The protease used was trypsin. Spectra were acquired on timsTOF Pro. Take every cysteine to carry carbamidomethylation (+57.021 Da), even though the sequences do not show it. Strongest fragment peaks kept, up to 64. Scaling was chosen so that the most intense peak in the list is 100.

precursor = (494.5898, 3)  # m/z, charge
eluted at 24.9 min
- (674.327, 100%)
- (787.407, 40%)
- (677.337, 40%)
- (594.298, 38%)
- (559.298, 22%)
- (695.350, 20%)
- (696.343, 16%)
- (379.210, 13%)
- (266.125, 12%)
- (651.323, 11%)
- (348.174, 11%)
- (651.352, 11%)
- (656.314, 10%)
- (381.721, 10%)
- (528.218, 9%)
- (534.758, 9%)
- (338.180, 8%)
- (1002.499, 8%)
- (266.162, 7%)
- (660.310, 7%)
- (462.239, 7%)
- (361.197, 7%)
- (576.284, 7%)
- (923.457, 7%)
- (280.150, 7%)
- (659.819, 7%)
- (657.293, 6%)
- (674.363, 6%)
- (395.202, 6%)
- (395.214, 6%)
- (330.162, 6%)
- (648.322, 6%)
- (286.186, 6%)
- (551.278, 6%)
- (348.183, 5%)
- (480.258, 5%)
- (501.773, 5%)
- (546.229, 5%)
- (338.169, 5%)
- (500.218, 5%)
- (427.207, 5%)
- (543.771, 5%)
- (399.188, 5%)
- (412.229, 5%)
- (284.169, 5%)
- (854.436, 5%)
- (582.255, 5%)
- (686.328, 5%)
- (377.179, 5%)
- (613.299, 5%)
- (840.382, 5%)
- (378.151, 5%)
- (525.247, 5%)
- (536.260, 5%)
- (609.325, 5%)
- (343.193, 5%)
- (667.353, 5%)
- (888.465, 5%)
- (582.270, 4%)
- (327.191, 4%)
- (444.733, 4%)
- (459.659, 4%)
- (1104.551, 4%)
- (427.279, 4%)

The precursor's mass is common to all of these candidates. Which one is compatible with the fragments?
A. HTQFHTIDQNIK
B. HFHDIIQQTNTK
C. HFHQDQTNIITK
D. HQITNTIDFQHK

D

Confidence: confident, 99%
Fragment assignments:
674.327  y5
787.407  y6
677.337  b6-H2O
594.298  b5
559.298  y4
695.350  b6
379.210  b3
266.125  b2
348.174  b6^2
656.314  y5-H2O
528.218  internal DFQH
1002.499  y8
266.162  y2-H2O
462.239  b8^2
361.197  b3-H2O
576.284  b5-H2O
923.457  b8
280.150  y4^2
659.819  b11-NH3^2
657.293  y5-NH3
395.202  y3-NH3
480.258  b4
543.771  y9-NH3^2
412.229  y3
284.169  y2
667.353  a6
888.465  y7
444.733  y7^2